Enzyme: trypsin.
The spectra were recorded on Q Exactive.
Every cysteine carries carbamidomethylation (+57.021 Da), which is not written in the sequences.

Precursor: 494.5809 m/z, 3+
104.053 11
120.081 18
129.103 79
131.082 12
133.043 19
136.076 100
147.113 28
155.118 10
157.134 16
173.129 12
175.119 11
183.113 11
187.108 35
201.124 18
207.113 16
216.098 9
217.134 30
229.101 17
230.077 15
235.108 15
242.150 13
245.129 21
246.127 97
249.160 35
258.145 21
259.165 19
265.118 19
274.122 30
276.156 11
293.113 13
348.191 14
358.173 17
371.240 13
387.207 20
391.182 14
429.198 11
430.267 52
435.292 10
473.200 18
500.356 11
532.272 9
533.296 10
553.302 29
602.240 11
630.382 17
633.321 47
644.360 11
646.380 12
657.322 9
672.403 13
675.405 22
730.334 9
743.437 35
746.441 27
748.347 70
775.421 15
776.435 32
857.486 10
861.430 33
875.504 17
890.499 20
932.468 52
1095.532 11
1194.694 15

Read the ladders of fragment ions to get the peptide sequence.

The precursor ion at m/z 494.5809 carries charge 3+, so its neutral mass is 1480.721 Da.

The y ladder begins at 19.018 (water plus a proton) and is read from the C-terminus:
y1 147.113: +128.095 = K
y2 276.156: +129.043 = E
y3 391.182: +115.026 = D
y(n) 633.321: +242.139 = a gap that may be E + L/I, or K + N (this step gives no order)
y(n) 748.347: +115.026 = perhaps D
y(n) 861.430: +113.083 = L/I
y(n) 932.468: +71.038 = A
y(n) 1095.532: +163.064 = Y
MH+ minus the last y ion: 386.20 = a stretch that the mass alone does not identify

The b series goes from the N-terminus, and its starting value is a proton (1.007):
b2 274.122: +273.115 = a gap that may be C(+57.02) + L/I, or S + W (this step gives no order)
b3 387.207: +113.085 = L/I

Together the steps give [gap 273.115]LYAL[gap 115.026][gap 242.139]DEK, with each open stretch written as its mass. I and L are not distinguished.

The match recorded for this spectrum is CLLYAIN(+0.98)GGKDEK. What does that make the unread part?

273.115 = C(+57.02)L (calculated 273.115)
115.026 = N(+0.98) (calculated 115.027)
242.139 = GGK (calculated 242.138)
Calculated mass 1480.723 Da; observed 1480.721 Da.

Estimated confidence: 0.99
Fragment assignments: 136.076 imm. Y, 246.127 a2, 129.103 y1-H2O, 748.347 y7, 932.468 y9, 633.321 y6, 861.430 y8, 274.122 b2, 147.113 y1, 258.145 y2-H2O, 387.207 b3, 133.043 a1, 358.173 internal-N(+0.98)GGK, 230.077 internal-N(+0.98)GG, 348.191 internal-LYA, 391.182 y3, 276.156 y2, 1095.532 y10, 730.334 y7-H2O